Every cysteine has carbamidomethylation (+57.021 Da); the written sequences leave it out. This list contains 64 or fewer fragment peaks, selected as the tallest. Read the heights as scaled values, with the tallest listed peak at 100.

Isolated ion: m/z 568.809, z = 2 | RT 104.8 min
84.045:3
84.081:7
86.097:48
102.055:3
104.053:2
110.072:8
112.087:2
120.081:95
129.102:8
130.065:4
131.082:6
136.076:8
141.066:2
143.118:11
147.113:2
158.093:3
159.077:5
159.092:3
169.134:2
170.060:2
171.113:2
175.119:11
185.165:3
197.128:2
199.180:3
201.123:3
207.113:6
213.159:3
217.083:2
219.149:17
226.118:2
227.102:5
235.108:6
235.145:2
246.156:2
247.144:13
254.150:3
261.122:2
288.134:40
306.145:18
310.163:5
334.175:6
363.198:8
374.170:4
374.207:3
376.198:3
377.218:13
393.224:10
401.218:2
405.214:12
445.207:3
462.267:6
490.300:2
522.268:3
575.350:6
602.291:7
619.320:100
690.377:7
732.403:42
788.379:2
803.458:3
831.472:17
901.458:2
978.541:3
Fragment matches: 175.119 y(1), 246.156 y(2), 393.224 y(3), 522.268 y(4), 619.320 y(5), 310.163 y(5)^2+, 732.403 y(6), 831.472 y(7), 978.541 y(8), 159.077 b(2), 306.145 b(3), 405.214 b(4), 158.093 y(1)-NH3, 376.198 y(3)-NH3, 602.291 y(5)-NH3, 141.066 b(2)-H2O, 288.134 b(3)-H2O, 131.082 a(2), 377.218 a(4), 185.165 internal-VL-CO, 207.113 internal-SF-CO, 213.159 internal-VL, 219.149 internal-FV-CO, 227.102 internal-PE, 235.108 internal-SF, 247.144 internal-FV, 334.175 internal-SFV, 374.170 internal-PEF, 445.207 internal-PEFA, 84.045 immonium E-H2O, 86.097 immonium L/I, 102.055 immonium E, 112.087 immonium R-NH3, 120.081 immonium F
Likeliest peptide: ASFVLPEFAR
Confidence: very strong
Mods: none
Elemental formula: C54H81N13O14
Explained intensity: 81%
Bond coverage: 8 of 9
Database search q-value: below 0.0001
Taxon: Dicentrarchus labrax
Precursor neutral mass: 1135.603 Da
Stretches of unproven order: A1-S2
Further peaks fit a co-eluting peptide: GIGSDKETILDLVTSR, 3+, precursor 568.64. Ions: 171.113 b(2), 363.198 y(3), 462.267 y(4), 575.350 y(5), 690.377 y(6), 788.379 b(8), 803.458 y(7), 901.458 b(9)

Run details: Sample origin: Dicentrarchus labrax. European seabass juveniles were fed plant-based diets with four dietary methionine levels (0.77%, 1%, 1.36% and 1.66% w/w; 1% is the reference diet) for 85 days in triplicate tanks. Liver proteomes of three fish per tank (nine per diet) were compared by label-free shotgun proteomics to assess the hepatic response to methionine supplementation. Sample conditions: material: liver; time: 85 days of feeding. The peptides result from digestion with trypsin. These spectra were measured on Q Exactive.